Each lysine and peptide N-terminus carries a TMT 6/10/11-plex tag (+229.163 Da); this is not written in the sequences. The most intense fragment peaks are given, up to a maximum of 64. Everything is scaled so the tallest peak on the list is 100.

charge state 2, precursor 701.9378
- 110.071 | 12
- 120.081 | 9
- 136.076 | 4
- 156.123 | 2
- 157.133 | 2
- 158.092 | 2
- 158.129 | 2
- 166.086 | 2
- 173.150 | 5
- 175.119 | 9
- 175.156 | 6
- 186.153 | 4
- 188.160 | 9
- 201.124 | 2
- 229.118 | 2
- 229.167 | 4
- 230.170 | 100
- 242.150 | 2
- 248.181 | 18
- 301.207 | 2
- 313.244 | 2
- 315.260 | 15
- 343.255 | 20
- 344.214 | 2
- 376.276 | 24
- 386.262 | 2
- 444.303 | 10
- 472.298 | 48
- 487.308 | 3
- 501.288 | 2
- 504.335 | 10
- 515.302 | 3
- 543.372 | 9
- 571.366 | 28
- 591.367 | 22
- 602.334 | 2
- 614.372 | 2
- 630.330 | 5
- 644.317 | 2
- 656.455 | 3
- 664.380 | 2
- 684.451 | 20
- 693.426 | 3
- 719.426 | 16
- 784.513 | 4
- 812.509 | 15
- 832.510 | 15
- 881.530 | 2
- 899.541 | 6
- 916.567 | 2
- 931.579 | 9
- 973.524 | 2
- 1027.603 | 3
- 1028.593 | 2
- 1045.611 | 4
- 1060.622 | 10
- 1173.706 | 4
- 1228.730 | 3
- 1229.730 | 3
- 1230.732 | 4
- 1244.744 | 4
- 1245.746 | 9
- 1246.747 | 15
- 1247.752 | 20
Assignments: int EV-CO at 201.124; int EV at 229.118; cleaved tag at 230.170; int LQ at 242.150; a1 at 315.260; b1 at 343.255; y1 at 376.276; a2 at 444.303; b2 at 472.298; y2-NH3 at 487.308; y2 at 504.335; a3 at 543.372; b3 at 571.366; y3 at 591.367; a4 at 656.455; b4 at 684.451; p-NH3^2+ at 693.426; y4 at 719.426; a5 at 784.513; b5 at 812.509; y5 at 832.510; b6-H2O at 881.530; b6 at 899.541; y6 at 931.579; b7 at 1027.603; y7 at 1060.622
Sequences that fit:
* LEVLQSQK (0.99)
Modifications: only the fixed ones
Formula: C57[13C]8H113N13[15N]2O18
Calculated monoisotopic mass: 1401.8597 Da
Precursor error: +1.0 ppm
Share of listed intensity explained: 68%
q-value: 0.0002
Source protein: Tyrosine-protein phosphatase non-receptor type 6 (PTPN6, P29350)
Taxon: Homo sapiens
Stretches of unproven order: none

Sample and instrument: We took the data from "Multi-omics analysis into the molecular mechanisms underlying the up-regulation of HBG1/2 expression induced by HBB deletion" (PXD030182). The sample is from Homo sapiens. Sample conditions: strain: HUDEP2; material: cells; mixed conditions: wild type and HBB knockout. The proteins were cleaved with trypsin. Spectra from LTQ Orbitrap, fragmentation method HCD.